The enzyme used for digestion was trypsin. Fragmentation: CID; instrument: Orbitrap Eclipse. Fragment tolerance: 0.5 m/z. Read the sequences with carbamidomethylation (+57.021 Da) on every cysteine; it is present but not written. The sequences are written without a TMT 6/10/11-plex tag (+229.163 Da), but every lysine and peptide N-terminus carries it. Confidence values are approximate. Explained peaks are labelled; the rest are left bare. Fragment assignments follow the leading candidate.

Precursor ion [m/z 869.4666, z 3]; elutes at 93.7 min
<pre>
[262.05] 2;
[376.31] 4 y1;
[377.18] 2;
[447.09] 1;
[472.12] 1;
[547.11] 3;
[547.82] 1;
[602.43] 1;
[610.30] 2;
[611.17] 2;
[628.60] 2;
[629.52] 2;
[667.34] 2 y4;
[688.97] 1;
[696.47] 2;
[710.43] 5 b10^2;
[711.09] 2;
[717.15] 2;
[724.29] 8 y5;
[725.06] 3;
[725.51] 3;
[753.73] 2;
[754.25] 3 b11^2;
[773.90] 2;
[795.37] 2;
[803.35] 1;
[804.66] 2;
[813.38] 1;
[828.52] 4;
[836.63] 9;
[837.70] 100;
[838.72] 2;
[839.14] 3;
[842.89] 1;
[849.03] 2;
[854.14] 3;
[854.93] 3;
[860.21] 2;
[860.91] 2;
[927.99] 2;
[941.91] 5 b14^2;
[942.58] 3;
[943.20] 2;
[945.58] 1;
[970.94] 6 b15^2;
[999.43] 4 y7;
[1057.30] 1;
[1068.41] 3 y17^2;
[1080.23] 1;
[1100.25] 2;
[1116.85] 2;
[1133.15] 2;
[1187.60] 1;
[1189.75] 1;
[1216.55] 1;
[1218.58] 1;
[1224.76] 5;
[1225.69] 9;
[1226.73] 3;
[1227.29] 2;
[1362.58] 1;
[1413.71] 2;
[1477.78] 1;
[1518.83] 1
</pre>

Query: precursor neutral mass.
2605.378 Da, the result of (m/z minus 1.00728) times 3.

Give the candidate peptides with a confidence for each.
IEEREGITVYSTQFGGYAK
Reliability: confident
Competing matches: none in contention